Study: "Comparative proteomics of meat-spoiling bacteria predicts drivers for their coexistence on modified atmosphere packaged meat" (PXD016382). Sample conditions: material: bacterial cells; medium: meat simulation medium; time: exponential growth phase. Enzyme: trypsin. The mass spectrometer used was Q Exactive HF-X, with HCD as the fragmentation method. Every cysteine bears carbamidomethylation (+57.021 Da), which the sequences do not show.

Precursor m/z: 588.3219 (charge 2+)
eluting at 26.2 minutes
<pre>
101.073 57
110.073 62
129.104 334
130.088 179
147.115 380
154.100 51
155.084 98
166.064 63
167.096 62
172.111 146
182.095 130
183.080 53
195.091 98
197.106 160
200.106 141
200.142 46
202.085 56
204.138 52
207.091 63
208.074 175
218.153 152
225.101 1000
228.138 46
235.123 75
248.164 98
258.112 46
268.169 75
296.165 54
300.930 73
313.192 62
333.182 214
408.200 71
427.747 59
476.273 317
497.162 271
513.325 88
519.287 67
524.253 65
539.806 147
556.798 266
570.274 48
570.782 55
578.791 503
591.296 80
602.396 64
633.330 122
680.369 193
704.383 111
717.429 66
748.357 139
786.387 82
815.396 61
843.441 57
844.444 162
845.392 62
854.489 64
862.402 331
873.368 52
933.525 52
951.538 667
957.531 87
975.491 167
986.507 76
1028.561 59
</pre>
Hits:
1) SHPHDIQITK (prob. 99%)
Modified residues: none
Molecular formula: C51H82N16O16
Calculated mass: 1174.6095 Da
Error: +16.8 ppm
Intensity explained: 44%
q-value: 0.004
Source protein: Inosine-5'-monophosphate dehydrogenase (guaB, A0A1D2KFH5)
Residues: 473-482
Neutral mass: 1174.629 Da
Fragment assignments:
<pre>
101.073 57 (immonium Q)
110.073 62 (immonium H)
129.104 334 (y_1-H2O)
130.088 179 (y_1-NH3)
147.115 380 (y_1)
154.100 51 (unknown)
155.084 98 (unknown)
166.064 63 (unknown)
167.096 62 (unknown)
172.111 146 (unknown)
182.095 130 (unknown)
183.080 53 (unknown)
195.091 98 (unknown)
197.106 160 (a_2)
200.106 141 (unknown)
200.142 46 (unknown)
202.085 56 (unknown)
204.138 52 (unknown)
207.091 63 (b_2-H2O)
208.074 175 (unknown)
218.153 152 (unknown)
225.101 1000 (b_2)
228.138 46 (unknown)
235.123 75 (unknown)
248.164 98 (y_2)
258.112 46 (unknown)
268.169 75 (unknown)
296.165 54 (unknown)
300.930 73 (unknown)
313.192 62 (unknown)
333.182 214 (unknown)
408.200 71 (b_7++)
427.747 59 (y_7++)
476.273 317 (y_8++)
497.162 271 (unknown)
513.325 88 (unknown)
519.287 67 (unknown)
524.253 65 (unknown)
539.806 147 (unknown)
556.798 266 (unknown)
570.274 48 (unknown)
570.782 55 (unknown)
578.791 503 (unknown)
591.296 80 (PHDIQ internal)
602.396 64 (y_5)
633.330 122 (unknown)
680.369 193 (unknown)
704.383 111 (PHDIQI internal)
717.429 66 (y_6)
748.357 139 (unknown)
786.387 82 (unknown)
815.396 61 (b_7)
843.441 57 (unknown)
844.444 162 (unknown)
845.392 62 (unknown)
854.489 64 (y_7)
862.402 331 (unknown)
873.368 52 (unknown)
933.525 52 (y_8-H2O)
951.538 667 (y_8)
957.531 87 (unknown)
975.491 167 (unknown)
986.507 76 (unknown)
1028.561 59 (unknown)
</pre>